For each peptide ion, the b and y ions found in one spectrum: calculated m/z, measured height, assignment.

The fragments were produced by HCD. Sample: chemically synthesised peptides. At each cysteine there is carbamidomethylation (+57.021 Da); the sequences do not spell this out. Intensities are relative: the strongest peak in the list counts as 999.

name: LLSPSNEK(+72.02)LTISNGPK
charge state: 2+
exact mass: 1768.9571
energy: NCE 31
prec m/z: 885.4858
#mass/charge	height	annotation
147.113	360	y1
227.175	591	b2
301.187	335	y3
314.207	148	b3
411.260	52	b4
415.230	321	y4
471.251	24	b8^2
498.292	48	b5
502.262	483	y5
515.301	235	y9^2
612.335	29	b6
615.346	115	y6
680.359	52	y12^2
716.394	532	y7
728.886	999	y13^2
741.378	120	b7
772.402	283	y14^2
812.433	98	b15^2
829.478	433	y8
1029.594	318	y9
1359.711	162	y12
1543.796	92	y14

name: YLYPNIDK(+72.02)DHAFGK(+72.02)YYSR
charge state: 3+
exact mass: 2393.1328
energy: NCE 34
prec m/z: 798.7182
#mass/charge	height	annotation
175.119	241	y1
262.151	108	y2
277.155	926	b2
425.214	156	y3
440.218	225	b3
588.278	190	y4
600.793	83	y9^2
658.307	67	y10^2
758.365	235	y11^2
788.394	56	y5
815.878	266	y12^2
845.415	441	y6
872.420	219	y13^2
929.442	340	y14^2
977.968	999	y15^2
992.484	580	y7
1059.500	198	y16^2
1063.521	497	y8
1110.518	60	b17^2
1116.042	18	y17^2
1200.580	523	y9
1315.607	288	y10
1515.723	134	y11
1630.750	166	y12
1743.834	47	y13
1857.877	32	y14

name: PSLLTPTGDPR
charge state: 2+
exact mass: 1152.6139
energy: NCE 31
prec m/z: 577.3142
#mass/charge	height	annotation
175.119	141	y1
185.092	124	b2
272.172	999	y2
298.176	195	b3
372.188	8	y7^2
411.260	76	b4
444.220	2	y4
512.308	81	b5
545.268	14	y5
609.361	9	b6
642.321	218	y6
743.368	173	y7
856.452	92	y8
882.457	34	b9
969.536	25	y9
1056.568	34	y10

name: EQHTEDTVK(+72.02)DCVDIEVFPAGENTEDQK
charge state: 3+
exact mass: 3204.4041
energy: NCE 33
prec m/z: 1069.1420
#mass/charge	height	annotation
275.171	81	y2
390.198	77	y3
544.746	126	y10^2
570.762	86	b9^2
734.332	125	y6
841.332	94	b7
920.396	297	y8
940.401	194	b8
991.433	162	y9
1088.485	999	y10
1140.517	233	b9
1235.554	331	y11
1255.544	133	b10
1334.622	201	y12
1463.665	117	y13

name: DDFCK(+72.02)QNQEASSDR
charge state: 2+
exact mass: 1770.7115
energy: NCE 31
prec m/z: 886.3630
#mass/charge	height	annotation
175.119	999	y1
231.061	74	b2
377.178	570	y3
378.130	273	b3
464.210	463	y4
535.247	485	y5
617.787	95	y10^2
664.290	540	y6
792.348	533	y7
866.335	213	b6
906.391	667	y8
1034.450	783	y9
1234.566	672	y10

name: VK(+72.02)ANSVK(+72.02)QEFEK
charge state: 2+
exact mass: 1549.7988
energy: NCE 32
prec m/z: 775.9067
#mass/charge	height	annotation
147.113	152	y1
276.155	103	y2
300.192	919	b2
371.229	336	b3
423.224	175	y3
436.248	27	b7^2
440.724	3	y6^2
485.272	58	b4
490.258	12	y7^2
533.774	12	y8^2
552.266	141	y4
572.304	86	b5
590.796	19	y9^2
626.314	2	y10^2
671.372	23	b6
680.325	217	y5
702.854	7	b11^2
726.372	57	y11^2
871.488	19	b7
880.441	420	y6
979.509	151	y7
999.547	8	b8
1066.542	222	y8
1180.584	363	y9
1251.622	999	y10
1404.701	3	b11
1451.738	36	y11

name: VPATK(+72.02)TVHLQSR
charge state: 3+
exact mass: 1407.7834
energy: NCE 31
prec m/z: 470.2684
#mass/charge	height	annotation
175.119	276	y1
197.128	223	b2
262.151	88	y2
268.166	47	b3
285.168	8	b5^2
320.680	152	y5^2
369.213	64	b4
370.214	95	y6^2
385.226	36	b7^2
390.210	422	y3
420.738	26	y7^2
503.294	447	y4
520.796	197	y8^2
571.320	915	y9^2
574.327	20	b10^2
606.838	999	y10^2
640.353	653	y5
655.365	586	y11^2
670.377	26	b6
739.421	182	y6
769.445	33	b7
840.469	327	y7
906.504	16	b8
1040.585	77	y8
1141.632	75	y9

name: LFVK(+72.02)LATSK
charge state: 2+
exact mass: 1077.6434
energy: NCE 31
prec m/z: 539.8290
#mass/charge	height	annotation
147.113	319	y1
234.145	296	y2
261.160	761	b2
280.676	14	b4^2
335.193	245	y3
360.228	74	b3
406.230	327	y4
409.753	302	y7^2
483.287	157	y8^2
519.314	490	y5
560.344	78	b4
673.428	3	b5
719.430	599	y6
818.498	999	y7
965.567	215	y8

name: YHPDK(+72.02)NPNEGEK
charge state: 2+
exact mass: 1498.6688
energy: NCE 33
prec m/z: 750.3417
#mass/charge	height	annotation
147.113	28	y1
276.155	6	y2
301.130	999	b2
333.177	48	y3
462.219	23	y4
576.262	14	y5
600.281	113	y10^2
668.810	69	y11^2
673.315	290	y6
713.325	14	b5
787.358	69	y7
827.368	31	b6
924.421	12	b7
987.474	132	y8
1102.501	61	y9
1167.506	11	b9
1199.554	946	y10
1353.571	11	b11